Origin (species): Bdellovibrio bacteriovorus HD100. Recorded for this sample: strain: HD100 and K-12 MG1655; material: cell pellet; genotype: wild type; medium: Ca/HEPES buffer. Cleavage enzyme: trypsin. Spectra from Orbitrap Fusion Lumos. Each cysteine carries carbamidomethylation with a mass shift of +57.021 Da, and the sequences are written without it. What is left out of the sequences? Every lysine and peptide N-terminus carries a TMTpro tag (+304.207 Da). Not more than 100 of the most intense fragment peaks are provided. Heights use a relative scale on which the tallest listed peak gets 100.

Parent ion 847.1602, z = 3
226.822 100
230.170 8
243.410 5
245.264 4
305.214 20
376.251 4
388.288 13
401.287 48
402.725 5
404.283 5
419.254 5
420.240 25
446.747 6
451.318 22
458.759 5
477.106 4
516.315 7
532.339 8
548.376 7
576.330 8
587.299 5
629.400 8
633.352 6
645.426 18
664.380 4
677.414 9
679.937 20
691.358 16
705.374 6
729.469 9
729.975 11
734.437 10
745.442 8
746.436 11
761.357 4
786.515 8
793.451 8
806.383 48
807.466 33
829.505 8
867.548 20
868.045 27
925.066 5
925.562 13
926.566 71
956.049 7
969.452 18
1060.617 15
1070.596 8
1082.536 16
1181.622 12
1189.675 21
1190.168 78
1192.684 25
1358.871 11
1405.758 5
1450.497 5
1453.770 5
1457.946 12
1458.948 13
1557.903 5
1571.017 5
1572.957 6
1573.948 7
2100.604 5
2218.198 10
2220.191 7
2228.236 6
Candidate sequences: {"DGVDDYIVKPVTLDLLR": "99%"}
PTMs: only the fixed ones | Molecular formula: C103[13C]14H193N23[15N]4O34 | Theoretical neutral mass: 2538.4554 Da | Matched intensity: 49% | Backbone bonds with an ion: 12 of 16 | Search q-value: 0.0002 | Source protein: Response regulator (B9G79_02310, A0A1Z3N4T7) | Protein's organism: Bdellovibrio bacteriovorus | Neutral mass: 2538.459 Da
Peak labels: 401.29 = y3; 516.32 = y4; 629.40 = y5; 829.51 = y7; 926.57 = y8; 1358.87 = y9; 679.94 = y9 2+; 1457.95 = y10; 729.47 = y10 2+; 1571.02 = y11; 867.55 = y12 2+; 925.07 = y13 2+; 1060.62 = y16 2+; 420.24 = b1; 576.33 = b3; 691.36 = b4; 806.38 = b5; 969.45 = b6; 1082.54 = b7; 1181.62 = b8; 807.47 = b9 2+; 956.05 = b12 2+; 305.21 = intact tag; 729.98 = y10 2+ isotope; 868.05 = y12 2+ isotope; 1458.95 = y10 isotope